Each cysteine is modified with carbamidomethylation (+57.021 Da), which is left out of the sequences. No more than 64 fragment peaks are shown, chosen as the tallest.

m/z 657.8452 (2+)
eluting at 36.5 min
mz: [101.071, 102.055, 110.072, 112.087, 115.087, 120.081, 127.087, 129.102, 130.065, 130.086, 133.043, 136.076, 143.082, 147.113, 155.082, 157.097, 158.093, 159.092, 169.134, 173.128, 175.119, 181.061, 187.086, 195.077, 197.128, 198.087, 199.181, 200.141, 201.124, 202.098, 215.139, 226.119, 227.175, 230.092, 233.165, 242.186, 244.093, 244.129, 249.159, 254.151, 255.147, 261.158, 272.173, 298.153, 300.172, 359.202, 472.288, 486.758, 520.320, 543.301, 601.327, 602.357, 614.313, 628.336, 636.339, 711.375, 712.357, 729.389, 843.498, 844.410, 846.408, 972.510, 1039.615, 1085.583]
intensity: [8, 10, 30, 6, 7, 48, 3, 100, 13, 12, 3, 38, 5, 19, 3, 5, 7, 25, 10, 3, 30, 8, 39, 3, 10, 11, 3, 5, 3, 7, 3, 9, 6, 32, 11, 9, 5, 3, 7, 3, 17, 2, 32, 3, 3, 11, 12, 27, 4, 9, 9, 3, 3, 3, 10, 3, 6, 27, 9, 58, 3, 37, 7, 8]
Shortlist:
#1 (carb)-WLKDQELSPR: 99%
Calculated monoisotopic mass: 1313.6728 Da; Error: +2.3 ppm; Protein: NADH dehydrogenase [ubiquinone] 1 beta subcomplex subunit 6 (NDUFB6, O95139); Position in protein: 22-31; Species: Homo sapiens; Precursor neutral mass: 1313.676 Da
Matched peaks:
  101.071 Imm-Q
  102.055 Imm-E
  112.087 Imm-R-NH3
  158.093 y1-NH3
  159.092 Imm-W
  173.128 int. LS-CO
  175.119 y1
  201.124 int. LS
  202.098 a1
  230.092 b1
  242.186 int. LK
  244.093 int. DQ
  244.129 int. KD
  255.147 y2-NH3
  272.173 y2
  359.202 y3
  472.288 y4
  486.758 y8 2+
  543.301 y9 2+
  601.327 y5
  711.375 y6-H2O
  712.357 y6-NH3
  729.389 y6
  844.410 y7
  972.510 y8
  1085.583 y9

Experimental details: The sample analysed here came from Homo sapiens. Recorded for this sample: material: lung tissue; clinical group: lung squamous cell carcinoma tumor; method: label-free LC-MS/MS, Q Exactive, basic reversed-phase fractionation; fraction: bRPLC fraction 02. Protein digestion was performed with trypsin. Fragmentation was done with HCD.